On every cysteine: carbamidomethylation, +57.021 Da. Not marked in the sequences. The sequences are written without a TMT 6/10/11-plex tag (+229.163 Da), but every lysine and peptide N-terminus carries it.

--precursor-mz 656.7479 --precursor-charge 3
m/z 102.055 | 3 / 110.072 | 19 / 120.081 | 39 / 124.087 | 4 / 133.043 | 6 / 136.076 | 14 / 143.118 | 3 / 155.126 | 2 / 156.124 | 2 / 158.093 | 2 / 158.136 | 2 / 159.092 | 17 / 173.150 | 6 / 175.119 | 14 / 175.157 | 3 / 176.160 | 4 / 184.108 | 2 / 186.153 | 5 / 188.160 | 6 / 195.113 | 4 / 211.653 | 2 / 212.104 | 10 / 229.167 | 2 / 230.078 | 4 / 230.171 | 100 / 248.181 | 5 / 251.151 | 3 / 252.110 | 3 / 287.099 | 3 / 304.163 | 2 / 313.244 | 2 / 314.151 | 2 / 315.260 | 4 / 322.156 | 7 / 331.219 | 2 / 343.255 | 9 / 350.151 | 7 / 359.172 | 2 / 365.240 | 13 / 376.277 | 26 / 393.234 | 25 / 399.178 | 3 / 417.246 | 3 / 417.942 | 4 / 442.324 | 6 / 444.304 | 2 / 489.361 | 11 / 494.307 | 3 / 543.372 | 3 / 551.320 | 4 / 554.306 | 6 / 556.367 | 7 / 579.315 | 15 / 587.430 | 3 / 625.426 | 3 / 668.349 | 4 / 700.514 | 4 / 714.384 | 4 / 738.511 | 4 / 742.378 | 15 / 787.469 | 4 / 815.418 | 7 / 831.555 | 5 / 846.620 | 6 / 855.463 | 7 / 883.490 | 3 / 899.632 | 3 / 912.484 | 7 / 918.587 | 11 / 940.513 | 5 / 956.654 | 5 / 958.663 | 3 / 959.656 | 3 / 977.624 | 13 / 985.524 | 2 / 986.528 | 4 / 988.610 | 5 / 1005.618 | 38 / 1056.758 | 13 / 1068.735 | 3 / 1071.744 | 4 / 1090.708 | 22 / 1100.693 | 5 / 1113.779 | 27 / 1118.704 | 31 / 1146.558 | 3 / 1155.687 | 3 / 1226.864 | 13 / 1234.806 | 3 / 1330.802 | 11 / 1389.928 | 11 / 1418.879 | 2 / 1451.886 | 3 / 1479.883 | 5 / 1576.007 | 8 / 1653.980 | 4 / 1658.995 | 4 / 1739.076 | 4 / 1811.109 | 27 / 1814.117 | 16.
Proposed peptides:
#1 YWYLGPLKIK (confidence 99%)
Mods: only the fixed ones
Chemical formula: C90[13C]12H157N16[15N]3O19
Cleavages seen: 8 of 9
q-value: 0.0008
From protein: Acylglycerol kinase, mitochondrial (AGK, Q53H12)
Protein positions: 224-233
Peak labels:
230.17	whole tag
1113.78	y6+
376.28	y1+
393.23	b1+
159.09	immonium W
742.38	b3+
579.32	b2+
136.08	immonium Y
1056.76	y5+
365.24	a1+
1226.86	y7+
1389.93	y8+
489.36	y2+
1576.01	y9+
855.46	b4+
912.48	b5+
846.62	y3+
1479.88	b8+
551.32	a2+
714.38	a3+
625.43	int GPLK
1451.89	a8+

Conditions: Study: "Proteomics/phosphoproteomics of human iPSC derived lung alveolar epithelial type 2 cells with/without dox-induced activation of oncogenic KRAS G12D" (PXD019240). Taxonomy: Homo sapiens. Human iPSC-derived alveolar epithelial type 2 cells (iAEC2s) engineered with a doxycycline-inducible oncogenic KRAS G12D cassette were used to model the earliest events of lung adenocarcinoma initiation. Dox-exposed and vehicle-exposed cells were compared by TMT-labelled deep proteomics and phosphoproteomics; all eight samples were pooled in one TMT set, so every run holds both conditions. Sample details: strain: iPSC line with NKX2-1 GFP and SFTPC tdTomato reporters; material: iPSC-derived alveolar epithelial type 2 cells; genotype: doxycycline-inducible KRAS G12D in AAVS1; extract: whole proteome; tmt mix: doxycycline vs vehicle. Digestion was done with trypsin. Run on Q Exactive HF-X. The software merged each recognised isotope cluster into one peak at charge 1.